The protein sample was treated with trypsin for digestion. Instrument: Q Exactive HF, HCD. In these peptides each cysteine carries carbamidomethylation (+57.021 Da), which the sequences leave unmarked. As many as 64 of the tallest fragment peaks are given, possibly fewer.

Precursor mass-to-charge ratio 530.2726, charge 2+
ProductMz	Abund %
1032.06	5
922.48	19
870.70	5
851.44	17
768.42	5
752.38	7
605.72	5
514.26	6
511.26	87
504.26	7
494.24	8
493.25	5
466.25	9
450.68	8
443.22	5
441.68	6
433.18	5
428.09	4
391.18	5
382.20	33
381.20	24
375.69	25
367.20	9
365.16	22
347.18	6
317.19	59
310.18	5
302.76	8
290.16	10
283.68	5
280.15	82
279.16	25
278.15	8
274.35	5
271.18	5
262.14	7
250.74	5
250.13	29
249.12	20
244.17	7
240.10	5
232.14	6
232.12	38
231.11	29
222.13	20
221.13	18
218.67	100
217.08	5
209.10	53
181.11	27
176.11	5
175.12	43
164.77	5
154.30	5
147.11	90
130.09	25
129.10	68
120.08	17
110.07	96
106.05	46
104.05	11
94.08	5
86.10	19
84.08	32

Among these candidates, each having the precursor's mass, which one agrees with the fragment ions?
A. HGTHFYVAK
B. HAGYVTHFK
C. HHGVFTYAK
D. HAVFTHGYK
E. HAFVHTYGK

D = HAVFTHGYK. Tally of matched b and y ions: 2 for A, 4 for B, 2 for C, 10 for D and 6 for E.

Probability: 0.99
Ions assigned:
imm. K-NH3 84.08
imm. H 110.07
imm. F 120.08
y1-H2O 129.10
y1-NH3 130.09
y1 147.11
a2 181.11
b2 209.10
b3-H2O 290.16
y2 310.18
b6++ 347.18
y3 367.20
b7++ 375.69
y4 504.26
y6 752.38
y7 851.44
y8 922.48